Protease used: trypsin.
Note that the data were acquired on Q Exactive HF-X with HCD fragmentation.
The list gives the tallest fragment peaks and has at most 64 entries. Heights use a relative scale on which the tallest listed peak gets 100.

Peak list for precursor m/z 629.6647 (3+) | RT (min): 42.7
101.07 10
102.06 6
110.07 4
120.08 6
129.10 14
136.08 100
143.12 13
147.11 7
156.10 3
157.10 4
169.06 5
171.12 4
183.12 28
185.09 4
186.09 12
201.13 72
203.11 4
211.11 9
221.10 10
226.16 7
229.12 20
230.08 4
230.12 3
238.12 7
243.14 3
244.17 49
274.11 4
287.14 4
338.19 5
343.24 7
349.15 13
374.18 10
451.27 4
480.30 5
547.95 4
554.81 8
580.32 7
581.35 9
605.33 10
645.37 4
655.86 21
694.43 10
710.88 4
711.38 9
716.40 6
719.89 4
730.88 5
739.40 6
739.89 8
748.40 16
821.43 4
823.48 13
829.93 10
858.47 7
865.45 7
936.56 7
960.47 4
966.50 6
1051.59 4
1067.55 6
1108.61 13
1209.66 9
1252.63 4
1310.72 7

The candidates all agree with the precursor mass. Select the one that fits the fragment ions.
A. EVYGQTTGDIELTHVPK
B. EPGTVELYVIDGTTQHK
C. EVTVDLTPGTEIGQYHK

Answer: A
Tally of matched b and y ions: 19 for A, 1 for B and 3 for C.

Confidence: 99%
Fragment annotation: 147.11 y1 | 244.17 y2 | 343.24 y3 | 480.30 y4 | 581.35 y5 | 694.43 y6 | 823.48 y7 | 936.56 y8 | 1051.59 y9 | 1108.61 y10 | 554.81 y10²⁺ | 1209.66 y11 | 605.33 y11²⁺ | 1310.72 y12 | 655.86 y12²⁺ | 719.89 y13²⁺ | 748.40 y14²⁺ | 829.93 y15²⁺ | 229.12 b2 | 129.10 y1-H2O | 226.16 y2-H2O | 710.88 y13-H2O²⁺ | 711.38 y13-NH3²⁺ | 739.40 y14-H2O²⁺ | 739.89 y14-NH3²⁺ | 211.11 b2-H2O | 374.18 b3-H2O | 102.06 a1 | 201.13 a2 | 185.09 int(TT-H2O) | 186.09 int(GQ) | 203.11 int(TT) | 221.10 int(YG) | 230.12 int(QT) | 243.14 int(IE) | 274.11 int(TGD) | 287.14 int(GQT) | 338.19 int(THV) | 349.15 int(YGQ) | 451.27 int(LTHV) | 101.07 imm. Q | 110.07 imm. H | 136.08 imm. Y